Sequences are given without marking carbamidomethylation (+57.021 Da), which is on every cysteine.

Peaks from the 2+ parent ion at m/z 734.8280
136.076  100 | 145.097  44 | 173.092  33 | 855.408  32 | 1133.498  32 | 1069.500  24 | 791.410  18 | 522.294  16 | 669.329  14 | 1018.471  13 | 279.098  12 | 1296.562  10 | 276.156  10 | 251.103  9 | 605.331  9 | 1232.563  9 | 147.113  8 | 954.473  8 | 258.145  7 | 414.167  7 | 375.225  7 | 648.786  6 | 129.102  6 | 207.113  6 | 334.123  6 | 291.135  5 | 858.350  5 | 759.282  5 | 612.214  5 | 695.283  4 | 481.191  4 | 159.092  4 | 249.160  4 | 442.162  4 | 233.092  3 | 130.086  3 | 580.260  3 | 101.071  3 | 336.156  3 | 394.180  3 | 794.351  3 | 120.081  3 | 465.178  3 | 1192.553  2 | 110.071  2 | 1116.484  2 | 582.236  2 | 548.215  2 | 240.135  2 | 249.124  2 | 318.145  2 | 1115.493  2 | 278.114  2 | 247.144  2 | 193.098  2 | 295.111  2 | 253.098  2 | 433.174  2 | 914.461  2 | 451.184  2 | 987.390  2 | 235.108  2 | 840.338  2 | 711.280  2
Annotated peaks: 147.113 is y1 +K, 276.156 is y2 +E, 375.225 is y3 +V, 522.294 is y4 +F, 669.329 is y5 +M(+15.99), 855.408 is y6 +W, 1018.471 is y7 +Y, 1133.498 is y8 +N(+0.98), 1296.562 is y9 +Y, 648.786 is y9++, 173.092 is b2 +TA, 336.156 is b3 +Y, 451.184 is b4 +N(+0.98), 129.102 is y1-H2O, 130.086 is y1-NH3, 258.145 is y2-H2O, 605.331 is y5-CH4SO, 791.410 is y6-CH4SO, 954.473 is y7-CH4SO, 1069.500 is y8-CH4SO, 1115.493 is y8-H2O, 1232.563 is y9-CH4SO, 318.145 is b3-H2O, 433.174 is b4-H2O, 145.097 is a2, 207.113 is internal AY-CO, 235.108 is internal AY, 247.144 is internal FV, 251.103 is internal YN(+0.98)-CO, 279.098 is internal YN(+0.98), 295.111 is internal M(+15.99)F, 334.123 is internal WM(+15.99), 394.180 is internal M(+15.99)FV, 442.162 is internal YN(+0.98)Y, 465.178 is internal N(+0.98)YW, 481.191 is internal WM(+15.99)F, 580.260 is internal WM(+15.99)FV, 612.214 is internal N(+0.98)YWM(+15.99), 120.081 is imm(F), 136.076 is imm(Y), 159.092 is imm(W)
Top hit: TAYN(+0.98)YWM(+15.99)FVEK [0.98]
Modified residues: deamidation on N4 and oxidation on M7 | Molecular formula: C70H93N13O20S | Calculated mass: 1467.6381 Da | Intensity explained: 88% | Cleavages seen: 9 of 10 | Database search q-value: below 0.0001 | Neutral mass: 1467.641 Da | Residues the ladder does not order: T1-A2

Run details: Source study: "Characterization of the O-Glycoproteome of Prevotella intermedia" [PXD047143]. This one is from Prevotella intermedia ATCC 25611 = DSM 20706. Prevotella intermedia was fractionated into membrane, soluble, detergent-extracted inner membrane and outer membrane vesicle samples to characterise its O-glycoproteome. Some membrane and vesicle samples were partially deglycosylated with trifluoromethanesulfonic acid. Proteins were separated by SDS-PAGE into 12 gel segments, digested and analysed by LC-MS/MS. Enzyme used for proteolysis: trypsin. Mass spectrometer: Orbitrap Fusion Lumos.